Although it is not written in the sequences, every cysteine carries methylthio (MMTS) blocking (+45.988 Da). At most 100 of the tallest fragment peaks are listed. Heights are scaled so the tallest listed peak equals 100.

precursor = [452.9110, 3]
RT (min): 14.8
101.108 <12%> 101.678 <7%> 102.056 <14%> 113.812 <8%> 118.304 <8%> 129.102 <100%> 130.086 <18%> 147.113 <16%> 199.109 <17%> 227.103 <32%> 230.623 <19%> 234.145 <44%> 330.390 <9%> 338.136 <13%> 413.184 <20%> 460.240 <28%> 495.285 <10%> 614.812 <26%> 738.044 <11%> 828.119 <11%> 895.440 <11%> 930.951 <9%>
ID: KPEWVKEPESK, 90%
Elemental formula: C62H97N15O19
Precursor mass error: +2.0 ppm
Backbone bonds with an ion: 4 of 10
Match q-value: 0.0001
Protein match: Skin secretory protein xP2-like isoform X1 (LOC103514141, A0A1S3D9I6)
Protein's organism: Diaphorina citri
Measured neutral mass: 1355.711 Da
Stretches of unproven order: P2-E7, P8-E9
Peak annotations: 147.113 is y_1 | 234.145 is y_2 | 460.240 is y_4 | 230.623 is y_4^2 | 614.812 is y_10^2 | 129.102 is y_1-18 | 130.086 is y_1-17 | 101.108 is a_1 | 413.184 is PEW internal | 102.056 is Imm-E

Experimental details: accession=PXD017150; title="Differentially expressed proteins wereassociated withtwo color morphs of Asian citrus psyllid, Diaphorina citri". Sampled organism(s): Diaphorina citri. The protease used was trypsin. Run on Q Exactive.